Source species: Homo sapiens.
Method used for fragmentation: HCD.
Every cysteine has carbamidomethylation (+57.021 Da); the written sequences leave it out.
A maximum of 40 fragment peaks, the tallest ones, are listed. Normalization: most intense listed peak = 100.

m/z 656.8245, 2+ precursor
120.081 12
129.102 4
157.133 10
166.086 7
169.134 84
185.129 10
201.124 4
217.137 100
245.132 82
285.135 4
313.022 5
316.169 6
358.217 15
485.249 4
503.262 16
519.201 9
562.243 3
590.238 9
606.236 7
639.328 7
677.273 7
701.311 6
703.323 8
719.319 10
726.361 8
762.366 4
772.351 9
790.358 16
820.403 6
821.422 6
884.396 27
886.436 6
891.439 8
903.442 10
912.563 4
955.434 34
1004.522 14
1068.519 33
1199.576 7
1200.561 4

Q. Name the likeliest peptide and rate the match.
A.
1. LMLASM[Oxidation]FHSLF (confidence 0.99)

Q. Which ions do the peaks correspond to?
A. y(1)+ = 166.086 | y(4)+ = 503.262 | y(7)+ = 884.396 | y(8)+ = 955.434 | y(9)+ = 1068.519 | b(2)+ = 245.132 | b(3)+ = 358.217 | y(4)-H2O+ = 485.249 | y(7)-CH4SO+ = 820.403 | y(8)-CH4SO+ = 891.439 | y(9)-CH4SO+ = 1004.522 | a(2)+ = 217.137 | int. LA-CO = 157.133 | int. LA = 185.129 | int. SL = 201.124 | int. FH = 285.135 | int. MLA = 316.169 | int. SM[Oxidation]FH = 519.201 | imm(F) = 120.081

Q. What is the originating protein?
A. Trafficking protein particle complex subunit 4 (TRAPPC4, Q9Y296), residues 109 to 119.

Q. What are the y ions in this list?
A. y1, y4, y7, y8 and y9.